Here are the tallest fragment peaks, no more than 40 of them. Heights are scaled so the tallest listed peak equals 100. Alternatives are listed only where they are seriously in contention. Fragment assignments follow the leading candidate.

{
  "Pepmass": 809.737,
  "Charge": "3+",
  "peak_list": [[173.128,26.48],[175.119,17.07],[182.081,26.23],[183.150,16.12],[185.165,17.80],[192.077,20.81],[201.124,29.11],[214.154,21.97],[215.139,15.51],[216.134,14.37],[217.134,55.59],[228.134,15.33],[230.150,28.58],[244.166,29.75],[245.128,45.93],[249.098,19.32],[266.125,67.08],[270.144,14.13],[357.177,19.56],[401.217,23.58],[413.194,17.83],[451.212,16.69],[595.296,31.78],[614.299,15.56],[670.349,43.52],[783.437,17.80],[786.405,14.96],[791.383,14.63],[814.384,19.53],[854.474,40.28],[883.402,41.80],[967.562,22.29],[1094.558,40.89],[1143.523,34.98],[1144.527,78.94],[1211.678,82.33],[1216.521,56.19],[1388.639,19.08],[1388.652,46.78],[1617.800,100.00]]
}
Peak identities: y6 670.349; y7 +I 783.437; y8 +A 854.474; y9 +I 967.562; y11 +PF 1211.678; b2 +AH(+57.02) 266.125; b3 +F 413.194; b7 814.384; b8++ +S 451.212; b11 +AED 1216.521; b5-H2O 595.296; b8-H2O 883.402
Interpretation: AH(+57.02)FSISNSAEDPFIAIHADSKL
Chance of being right: 20%
Competing matches: (+57.02)-AHFSISNSAEDPFIAIHADSKL, 20%
The doubt is over which residue is modified.

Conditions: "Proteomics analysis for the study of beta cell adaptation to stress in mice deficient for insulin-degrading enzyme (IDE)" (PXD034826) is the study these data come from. In terms of species, the sample is from Mus musculus. Sample details: strain: NOD; material: pancreatic islets. Digestion enzyme: trypsin. Spectra from timsTOF. Processing: isotope clusters collapsed and converted to charge 1; other peaks left as measured.